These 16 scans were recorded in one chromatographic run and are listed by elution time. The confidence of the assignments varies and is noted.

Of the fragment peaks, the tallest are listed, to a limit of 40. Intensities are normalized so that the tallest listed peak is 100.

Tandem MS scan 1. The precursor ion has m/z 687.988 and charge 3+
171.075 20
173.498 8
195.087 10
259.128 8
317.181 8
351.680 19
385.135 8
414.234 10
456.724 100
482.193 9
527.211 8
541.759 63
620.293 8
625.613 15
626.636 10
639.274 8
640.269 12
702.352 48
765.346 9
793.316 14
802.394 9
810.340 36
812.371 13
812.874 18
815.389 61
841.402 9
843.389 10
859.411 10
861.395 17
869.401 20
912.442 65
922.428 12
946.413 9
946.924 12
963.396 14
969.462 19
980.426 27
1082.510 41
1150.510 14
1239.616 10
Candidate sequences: {"GLP[Oxidation]GPP[Oxidation]GSNGNP[Oxidation]GPP[Oxidation]GSSGPP[Oxidation]GK": "35%"}
Observed mass: 2060.942 Da
Explained peaks: 171.08 internal P[Oxidation]G; 317.18 y3; 414.23 y4; 456.72 y10 2+; 541.76 y12 2+; 815.39 y9; 861.40 y19 2+; 912.44 y10; 969.46 y11; 1082.51 y12; 1150.51 b13

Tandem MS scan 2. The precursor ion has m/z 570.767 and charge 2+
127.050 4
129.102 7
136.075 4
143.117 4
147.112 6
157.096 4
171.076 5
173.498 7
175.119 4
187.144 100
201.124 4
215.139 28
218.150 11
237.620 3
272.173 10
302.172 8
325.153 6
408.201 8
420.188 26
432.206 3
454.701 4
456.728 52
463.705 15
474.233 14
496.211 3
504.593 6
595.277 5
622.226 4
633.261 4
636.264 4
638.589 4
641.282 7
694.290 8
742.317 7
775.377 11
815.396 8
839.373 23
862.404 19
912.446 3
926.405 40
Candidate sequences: {"TISPM[Oxidation]VM[Dioxidation]DAK": "85%"}
Chemical formula: C46H81N11O18S2
Calculated monoisotopic mass: 1139.5202 Da
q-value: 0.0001
Observed mass: 1139.519 Da
Explained peaks: 129.10 y1-H2O; 147.11 y1; 187.14 a2; 201.12 y2-NH3; 215.14 b2; 218.15 y2; 302.17 b3; 420.19 y7 2+; 454.70 y8-H2O 2+; 463.71 y8 2+; 496.21 y4; 595.28 y5; 622.23 internal PM[Oxidation]VM[Dioxidation]D; 742.32 y6; 839.37 y7; 862.40 y8-CH4SO; 926.41 y8

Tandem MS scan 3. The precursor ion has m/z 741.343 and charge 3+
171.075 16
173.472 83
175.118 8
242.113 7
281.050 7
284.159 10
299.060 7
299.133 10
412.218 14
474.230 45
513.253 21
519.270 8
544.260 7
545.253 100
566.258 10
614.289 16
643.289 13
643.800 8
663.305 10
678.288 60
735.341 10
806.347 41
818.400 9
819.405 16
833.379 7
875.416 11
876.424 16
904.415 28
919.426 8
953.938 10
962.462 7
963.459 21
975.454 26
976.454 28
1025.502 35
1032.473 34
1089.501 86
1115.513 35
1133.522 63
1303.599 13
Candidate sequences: {"GP[Oxidation]AGPP[Oxidation]GPP[Oxidation]GAAGTP[Oxidation]GLQGM[Oxidation]P[Oxidation]GER": "65%"}
Observed mass: 2221.007 Da
Explained peaks: 171.08 b2; 175.12 y1; 242.11 b3; 284.16 internal P[Oxidation]GL; 299.13 b4; 412.22 internal P[Oxidation]GLQ; 474.23 y4; 513.25 y10-CH4SO 2+; 545.25 y10 2+; 566.26 b7; 614.29 y6-CH4SO; 663.31 b8; 678.29 y6; 735.34 precursor-H2O 3+; 806.35 y7; 833.38 b10; 876.42 a11; 904.42 b11; 919.43 y8; 953.94 y20-NH3 2+; 975.45 b12; 976.45 y9; 1025.50 y10-CH4SO; 1032.47 b13; 1089.50 y10; 1115.51 b14-H2O; 1133.52 b14; 1303.60 b16

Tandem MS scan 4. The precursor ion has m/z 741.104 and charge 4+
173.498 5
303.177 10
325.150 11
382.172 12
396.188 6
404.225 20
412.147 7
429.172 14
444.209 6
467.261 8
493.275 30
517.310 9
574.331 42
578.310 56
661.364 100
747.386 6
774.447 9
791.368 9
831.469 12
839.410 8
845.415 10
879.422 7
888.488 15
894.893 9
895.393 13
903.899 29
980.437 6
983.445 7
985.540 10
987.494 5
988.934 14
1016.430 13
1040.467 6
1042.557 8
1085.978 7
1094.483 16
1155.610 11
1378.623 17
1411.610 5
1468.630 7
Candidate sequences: {"GDAGQP[Oxidation]GEKGSP[Oxidation]GP[Oxidation]QGPP[Oxidation]GAP[Oxidation]GPGGISGITGAR": "35%"}
Observed mass: 2960.387 Da
Explained peaks: 303.18 y3; 325.15 internal GPP[Oxidation]G; 382.17 internal P[Oxidation]GPGG; 396.19 internal P[Oxidation]QGP; 404.23 y4; 412.15 b5-NH3; 429.17 b5; 493.28 y11 2+; 517.31 y5; 574.33 y6; 578.31 y13 2+; 661.36 y7; 747.39 y17 2+; 774.45 y8; 831.47 y9; 888.49 y10; 894.89 b20-H2O 2+; 895.39 b10-H2O; 903.90 b20 2+; 985.54 y11; 988.93 b22 2+; 1042.56 y12; 1085.98 b25-NH3 2+; 1094.48 b25 2+; 1155.61 y13; 1411.61 b15; 1468.63 b16

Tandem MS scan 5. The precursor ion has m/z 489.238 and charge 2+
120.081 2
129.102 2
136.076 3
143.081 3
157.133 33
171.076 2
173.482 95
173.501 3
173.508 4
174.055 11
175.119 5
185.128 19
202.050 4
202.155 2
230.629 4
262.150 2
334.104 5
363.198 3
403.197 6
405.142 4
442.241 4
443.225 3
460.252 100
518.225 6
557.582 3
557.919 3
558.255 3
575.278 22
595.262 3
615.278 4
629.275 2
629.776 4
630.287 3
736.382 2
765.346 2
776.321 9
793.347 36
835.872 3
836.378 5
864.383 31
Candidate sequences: {"LAW[Dioxidation]DPTSR": "90%"}
Chemical formula: C42H64N12O15
Calculated monoisotopic mass: 976.4614 Da
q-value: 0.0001
Observed mass: 976.461 Da
Explained peaks: 157.13 a2; 175.12 y1; 185.13 b2; 230.63 y4 2+; 262.15 y2; 334.10 internal W[Dioxidation]D; 363.20 y3; 403.20 b3; 405.14 internal AW[Dioxidation]D; 442.24 y4-H2O; 443.23 y4-NH3; 460.25 y4; 518.23 b4; 558.26 y5-NH3; 575.28 y5; 615.28 b5; 776.32 y6-NH3; 793.35 y6; 864.38 y7

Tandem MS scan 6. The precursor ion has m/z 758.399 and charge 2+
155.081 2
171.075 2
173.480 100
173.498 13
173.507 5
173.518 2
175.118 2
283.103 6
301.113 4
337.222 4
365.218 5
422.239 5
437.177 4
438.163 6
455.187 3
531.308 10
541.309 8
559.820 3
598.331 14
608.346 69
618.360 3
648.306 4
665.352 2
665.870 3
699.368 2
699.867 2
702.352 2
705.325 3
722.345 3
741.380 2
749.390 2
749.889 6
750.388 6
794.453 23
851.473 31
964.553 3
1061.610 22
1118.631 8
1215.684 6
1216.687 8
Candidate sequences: {"EGNPGPLGPVGPP[Oxidation]GVR": "65%"}
Observed mass: 1514.783 Da
Explained peaks: 155.08 internal PG; 171.08 internal P[Oxidation]G; 175.12 y1; 283.10 b3-H2O; 301.11 b3; 365.22 internal PGPL; 422.24 internal PGPLG; 437.18 b5-H2O; 438.16 b5-NH3; 455.19 b5; 531.31 y11 2+; 541.31 y5; 559.82 y12 2+; 598.33 y6; 608.35 y13 2+; 705.33 b8-NH3; 722.35 b8; 749.39 precursor-H2O 2+; 749.89 precursor-NH3 2+; 750.39 precursor-NH3 2+ 13C; 794.45 y8; 851.47 y9; 964.55 y10; 1061.61 y11; 1118.63 y12; 1215.68 y13; 1216.69 y13 13C

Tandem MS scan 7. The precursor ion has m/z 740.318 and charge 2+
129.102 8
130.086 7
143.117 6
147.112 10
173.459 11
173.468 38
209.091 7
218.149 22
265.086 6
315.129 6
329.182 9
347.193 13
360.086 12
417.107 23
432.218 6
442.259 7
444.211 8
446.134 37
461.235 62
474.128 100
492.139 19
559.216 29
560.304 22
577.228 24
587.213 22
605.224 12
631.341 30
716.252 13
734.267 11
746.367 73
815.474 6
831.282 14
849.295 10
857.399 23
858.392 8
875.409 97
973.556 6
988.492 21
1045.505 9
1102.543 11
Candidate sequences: {"EPC[Trioxidation]GGLEDAVNEAK": "90%"}
Chemical formula: C58H94N16O27S
Calculated monoisotopic mass: 1478.6195 Da
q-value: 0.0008
Observed mass: 1478.621 Da
Explained peaks: 129.10 y1-H2O; 130.09 y1-NH3; 147.11 y1; 209.09 b2-H2O; 218.15 y2; 315.13 internal NEA; 329.18 y3-H2O; 347.19 y3; 360.09 b3-H2O; 417.11 b4-H2O; 444.21 y4-NH3; 461.24 y4; 474.13 b5-H2O; 492.14 b5; 560.30 y5; 577.23 a6; 587.21 b6-H2O; 605.22 b6; 631.34 y6; 716.25 b7-H2O; 734.27 b7; 746.37 y7; 831.28 b8-H2O; 849.30 b8; 857.40 y8-H2O; 858.39 y8-NH3; 875.41 y8; 988.49 y9; 1102.54 y11

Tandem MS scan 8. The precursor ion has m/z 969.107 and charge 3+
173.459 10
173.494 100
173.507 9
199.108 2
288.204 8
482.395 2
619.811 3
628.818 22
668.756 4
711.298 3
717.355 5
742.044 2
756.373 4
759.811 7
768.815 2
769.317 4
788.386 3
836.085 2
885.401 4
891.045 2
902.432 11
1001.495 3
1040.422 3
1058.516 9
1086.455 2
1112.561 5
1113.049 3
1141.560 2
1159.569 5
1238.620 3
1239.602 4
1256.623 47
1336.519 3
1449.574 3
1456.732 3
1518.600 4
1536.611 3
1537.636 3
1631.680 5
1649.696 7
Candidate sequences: {"EESSSGSSH[Oxidation]AVM[Oxidation]DISLPTGVNANAEDLR": "30%"}
Observed mass: 2904.299 Da
Explained peaks: 199.11 internal PT; 288.20 y2; 619.81 y12-H2O 2+; 628.82 y12 2+; 668.76 b13 2+; 717.36 y6; 759.81 b15-H2O 2+; 768.82 b15 2+; 769.32 b15 2+ 13C; 788.39 y7; 885.40 y8-NH3; 902.43 y8; 1001.50 y9; 1058.52 y10; 1086.46 b22-NH3 2+; 1113.05 y21-NH3 2+; 1141.56 y11-H2O; 1159.57 y11; 1238.62 y12-H2O; 1239.60 y12-NH3; 1256.62 y12; 1336.52 b13; 1449.57 b14; 1456.73 y14; 1518.60 b15-H2O; 1536.61 b15; 1631.68 b16-H2O; 1649.70 b16

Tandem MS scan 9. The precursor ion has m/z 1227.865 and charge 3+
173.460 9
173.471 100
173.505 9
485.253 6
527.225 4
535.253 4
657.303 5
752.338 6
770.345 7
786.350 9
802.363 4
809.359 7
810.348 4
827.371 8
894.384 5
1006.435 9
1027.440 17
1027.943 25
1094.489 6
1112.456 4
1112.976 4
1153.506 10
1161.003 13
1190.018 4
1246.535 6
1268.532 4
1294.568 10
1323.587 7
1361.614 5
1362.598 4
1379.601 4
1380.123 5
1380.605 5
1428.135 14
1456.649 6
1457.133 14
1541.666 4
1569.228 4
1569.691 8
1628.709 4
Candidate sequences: {"GSQGSQGPAGPP[Oxidation]GPP[Oxidation]GPP[Oxidation]GP[Oxidation]PGPSGGGYDFGYEGDFYR": "20%", "GSQGSQGPAGPP[Oxidation]GP[Oxidation]PGPP[Oxidation]GPP[Oxidation]GPSGGGYDFGYEGDFYR": "20%"}
Observed mass: 3680.573 Da
Explained peaks (first sequence): 485.25 y3; 527.23 b6-H2O; 535.25 internal PP[Oxidation]GPP[Oxidation]G; 657.30 y5; 752.34 b9-H2O; 770.35 b9; 786.35 y6; 809.36 b10-H2O; 810.35 b10-NH3; 827.37 b10; 1006.44 y8; 1027.44 y19 2+; 1027.94 y19 2+ 13C; 1094.49 b13; 1153.51 y9; 1161.00 y22 2+; 1268.53 y10; 1294.57 y25 2+; 1361.61 b16; 1379.60 y27 2+; 1428.14 y28 2+; 1456.65 y29 2+

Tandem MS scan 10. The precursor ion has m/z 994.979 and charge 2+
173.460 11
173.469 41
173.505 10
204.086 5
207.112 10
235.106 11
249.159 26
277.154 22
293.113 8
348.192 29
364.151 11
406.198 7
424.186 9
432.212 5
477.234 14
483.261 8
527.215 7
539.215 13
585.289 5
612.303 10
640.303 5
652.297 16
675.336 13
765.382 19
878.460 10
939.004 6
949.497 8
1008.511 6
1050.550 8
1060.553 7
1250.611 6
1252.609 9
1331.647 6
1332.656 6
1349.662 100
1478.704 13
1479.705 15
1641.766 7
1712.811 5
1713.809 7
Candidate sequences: {"LYAYEPSDTALLLDNM[Dioxidation]K": "90%"}
Chemical formula: C88H137N19O31S
Calculated monoisotopic mass: 1987.9449 Da
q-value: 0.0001
Observed mass: 1987.943 Da
Explained peaks: 207.11 internal YA-CO; 235.11 internal YA; 249.16 a2; 277.15 b2; 293.11 internal YE; 348.19 b3; 364.15 internal AYE; 424.19 y3; 527.22 internal YAYE; 539.22 y4; 585.29 internal PSDTAL; 612.30 a5; 640.30 b5; 652.30 y5; 675.34 y12 2+; 765.38 y6; 878.46 y7; 949.50 y8; 1050.55 y9; 1252.61 y11; 1331.65 y12-H2O; 1332.66 y12-H2O 13C; 1349.66 y12; 1478.70 y13; 1479.71 y13 13C; 1641.77 y14; 1712.81 y15; 1713.81 y15 13C

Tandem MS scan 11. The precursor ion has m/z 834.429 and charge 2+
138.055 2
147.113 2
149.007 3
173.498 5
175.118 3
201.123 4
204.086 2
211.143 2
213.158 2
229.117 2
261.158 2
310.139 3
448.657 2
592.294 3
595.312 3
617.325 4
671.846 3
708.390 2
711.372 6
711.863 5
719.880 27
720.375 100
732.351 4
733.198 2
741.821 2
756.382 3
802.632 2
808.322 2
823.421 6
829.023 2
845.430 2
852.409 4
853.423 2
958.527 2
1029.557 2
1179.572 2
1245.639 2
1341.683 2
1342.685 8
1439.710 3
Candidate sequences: {"DLPPDTALLDLQN[Deamidated]NK": "65%", "DLPPDTALLDLQ[Deamidated]NNK": "20%", "DLPPDTALLDLQNN[Deamidated]K": "10%"}
Observed mass: 1666.843 Da
Explained peaks (first sequence): 147.11 y1; 201.12 a2; 211.14 internal LP; 229.12 b2; 261.16 y2; 310.14 internal PPD; 595.31 internal PPDTAL; 617.33 y5; 671.85 y12 2+; 711.37 y13-H2O 2+; 711.86 y13-NH3 2+; 720.38 y13 2+; 732.35 y6; 823.42 b8; 845.43 y7; 958.53 y8; 1029.56 y9; 1245.64 y11; 1342.69 y12

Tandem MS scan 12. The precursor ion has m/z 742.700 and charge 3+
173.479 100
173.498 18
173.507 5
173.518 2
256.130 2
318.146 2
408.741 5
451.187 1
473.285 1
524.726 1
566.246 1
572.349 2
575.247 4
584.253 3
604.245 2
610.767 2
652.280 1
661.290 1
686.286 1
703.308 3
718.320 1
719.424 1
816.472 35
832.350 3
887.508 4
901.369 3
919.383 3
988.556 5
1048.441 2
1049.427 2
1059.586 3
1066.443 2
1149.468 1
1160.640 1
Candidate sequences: {"NPSAM[Dioxidation]AVESFTATAPFVQIGR": "85%"}
Chemical formula: C97H152N26O32S
Calculated monoisotopic mass: 2225.0787 Da
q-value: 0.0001
Observed mass: 2225.078 Da
Explained peaks: 256.13 internal PSA; 408.74 y7 2+; 473.29 y4; 572.35 y5; 604.25 b6; 686.29 b7-NH3; 703.31 b7; 719.42 y6; 816.47 y7; 832.35 b8; 887.51 y8; 901.37 b9-H2O; 919.38 b9; 988.56 y9; 1048.44 b10-H2O; 1049.43 b10-NH3; 1059.59 y10; 1066.44 b10; 1160.64 y11

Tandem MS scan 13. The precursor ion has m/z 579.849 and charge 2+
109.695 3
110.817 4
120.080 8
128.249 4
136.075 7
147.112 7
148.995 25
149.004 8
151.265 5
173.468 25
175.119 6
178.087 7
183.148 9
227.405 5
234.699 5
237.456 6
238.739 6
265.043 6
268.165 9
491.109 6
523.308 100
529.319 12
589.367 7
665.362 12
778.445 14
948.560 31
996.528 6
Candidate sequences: {"LPGLLM[Dioxidation]TIIR": "85%"}
Chemical formula: C52H95N13O14S
Calculated monoisotopic mass: 1157.6842 Da
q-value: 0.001
Observed mass: 1157.683 Da
Explained peaks: 175.12 y1; 183.15 a2; 268.17 b3; 523.31 y9 2+; 665.36 y5; 778.45 y6; 948.56 y8

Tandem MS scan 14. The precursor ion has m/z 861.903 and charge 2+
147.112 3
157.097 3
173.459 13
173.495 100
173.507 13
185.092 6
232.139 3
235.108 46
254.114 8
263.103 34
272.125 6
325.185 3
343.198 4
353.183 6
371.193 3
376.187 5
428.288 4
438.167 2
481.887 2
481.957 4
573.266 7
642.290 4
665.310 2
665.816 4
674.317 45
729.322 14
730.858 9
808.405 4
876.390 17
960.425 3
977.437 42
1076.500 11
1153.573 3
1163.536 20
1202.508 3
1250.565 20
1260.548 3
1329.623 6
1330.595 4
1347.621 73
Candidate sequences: {"DFLPSSVTFSW[Dioxidation]NYK": "85%"}
Chemical formula: C81H111N17O25
Calculated monoisotopic mass: 1721.7937 Da
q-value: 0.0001
Observed mass: 1721.791 Da
Explained peaks: 147.11 y1; 157.10 internal PS-CO; 185.09 internal PS; 235.11 a2; 254.11 internal PSS-H2O; 263.10 b2; 272.13 internal PSS; 371.19 internal PSSV; 376.19 b3; 573.27 y9-H2O 2+; 642.29 y4; 665.31 y11-H2O 2+; 665.82 y11-H2O 2+ 13C; 674.32 y11 2+; 729.32 y5; 730.86 y12 2+; 876.39 y6; 977.44 y7; 1076.50 y8; 1163.54 y9; 1250.57 y10; 1329.62 y11-H2O; 1330.60 y11-NH3; 1347.62 y11

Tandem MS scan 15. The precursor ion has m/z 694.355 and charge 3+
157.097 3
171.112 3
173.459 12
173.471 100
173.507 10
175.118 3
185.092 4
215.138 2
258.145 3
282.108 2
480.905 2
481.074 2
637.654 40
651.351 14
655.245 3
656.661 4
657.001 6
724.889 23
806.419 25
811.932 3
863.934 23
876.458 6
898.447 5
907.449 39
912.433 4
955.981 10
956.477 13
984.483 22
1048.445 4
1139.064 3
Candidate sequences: {"LGPSDYFGEIALLM[Oxidation]NRP[Oxidation]R": "35%"}
Observed mass: 2080.043 Da
Explained peaks: 157.10 internal PS-CO; 171.11 b2; 175.12 y1; 185.09 internal PS; 637.65 y16 3+; 651.35 y11 2+; 656.66 y17 3+; 657.00 y17 3+ 13C; 724.89 y12 2+; 806.42 y13 2+; 863.93 y14 2+; 898.45 y15-H2O 2+; 907.45 y15 2+; 955.98 y16 2+; 956.48 y16 2+ 13C; 984.48 y17 2+

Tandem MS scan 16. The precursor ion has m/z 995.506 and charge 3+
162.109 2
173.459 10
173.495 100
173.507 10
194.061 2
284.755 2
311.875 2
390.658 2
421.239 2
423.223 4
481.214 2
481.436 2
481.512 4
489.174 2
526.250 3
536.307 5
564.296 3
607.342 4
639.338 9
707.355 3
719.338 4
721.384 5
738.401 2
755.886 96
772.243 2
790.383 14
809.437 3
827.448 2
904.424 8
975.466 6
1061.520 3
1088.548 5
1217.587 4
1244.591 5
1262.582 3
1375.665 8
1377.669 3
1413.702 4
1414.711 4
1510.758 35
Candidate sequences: {"EAIETIVAAM[Dioxidation]SNLVPPVELANPENQFR": "40%"}
Observed mass: 2983.496 Da
Explained peaks: 423.22 internal PPVE; 526.25 b5-H2O; 536.31 internal PPVEL; 564.30 y4; 607.34 internal PPVELA; 639.34 b6-H2O; 707.36 y12 2+; 738.40 b7-H2O; 755.89 y13 2+; 790.38 y6; 809.44 b8-H2O; 827.45 b8; 904.42 y7; 975.47 y8; 1061.52 b10; 1088.55 y9; 1217.59 y10; 1244.59 b12-H2O; 1262.58 b12; 1375.67 b13; 1413.70 y12; 1414.71 y12 13C; 1510.76 y13

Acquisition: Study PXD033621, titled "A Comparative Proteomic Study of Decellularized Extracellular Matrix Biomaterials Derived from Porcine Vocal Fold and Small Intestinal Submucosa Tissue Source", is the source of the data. Taxon: Sus scrofa. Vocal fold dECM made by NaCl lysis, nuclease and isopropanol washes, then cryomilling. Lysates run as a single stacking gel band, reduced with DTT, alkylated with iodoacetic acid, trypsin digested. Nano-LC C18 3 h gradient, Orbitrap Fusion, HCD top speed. Experimental condition: material: small intestinal submucosa; treatment: decellularized (commercial). Protease for the digest: trypsin. Analysis was carried out on Orbitrap Fusion.